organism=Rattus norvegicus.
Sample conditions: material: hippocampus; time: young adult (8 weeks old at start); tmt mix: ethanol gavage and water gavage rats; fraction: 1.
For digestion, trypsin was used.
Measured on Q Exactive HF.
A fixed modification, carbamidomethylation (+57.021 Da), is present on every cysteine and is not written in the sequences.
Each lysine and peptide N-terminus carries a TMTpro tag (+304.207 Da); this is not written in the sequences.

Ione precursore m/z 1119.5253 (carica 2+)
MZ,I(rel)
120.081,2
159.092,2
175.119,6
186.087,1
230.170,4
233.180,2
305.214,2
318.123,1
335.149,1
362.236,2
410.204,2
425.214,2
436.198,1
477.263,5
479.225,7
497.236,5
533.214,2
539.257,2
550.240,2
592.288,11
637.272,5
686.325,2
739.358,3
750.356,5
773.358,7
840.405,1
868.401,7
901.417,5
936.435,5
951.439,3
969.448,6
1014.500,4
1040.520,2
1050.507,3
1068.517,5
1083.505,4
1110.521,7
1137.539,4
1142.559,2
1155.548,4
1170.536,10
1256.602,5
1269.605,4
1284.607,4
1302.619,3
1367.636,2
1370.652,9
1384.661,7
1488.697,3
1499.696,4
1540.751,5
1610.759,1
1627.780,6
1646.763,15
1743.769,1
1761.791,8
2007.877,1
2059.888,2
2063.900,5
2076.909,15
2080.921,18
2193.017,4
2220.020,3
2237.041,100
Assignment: GDDFETVSFWLSNTCR
Confidence in the match: confident
Other candidates: none in contention
PTMs: only the fixed ones; Formula: C92[13C]7H145N23[15N]2O32S; Intensity explained: 42%; Bonds covered: 15 of 15; Protein match: Unconventional myosin-Va (Myo5a, Q9QYF3); Position in protein: 1521-1536; Protein's organism: Rattus norvegicus
Matched peaks:
1646.763,y13
592.288,b3
1170.536,y9
1370.652,y11
1761.791,y14
868.401,b5
1110.521,precursor-H2O++
969.448,b6
175.119,y1
477.263,b2
936.435,y7
1068.517,b7
637.272,y5
750.356,y6
1269.605,y10
1284.607,b9-H2O
1137.539,b8-H2O
1155.548,b8
1083.505,y8
1499.696,y12
1050.507,b7-H2O
739.358,b4
1302.619,b9
1488.697,b10
951.439,b6-H2O
1040.520,a7
362.236,b1
159.092,imm W
533.214,y4-NH3
305.214,whole tag
550.240,y4
120.081,imm F
318.123,y2-NH3
840.405,a5
1743.769,y14-H2O
335.149,y2
436.198,y3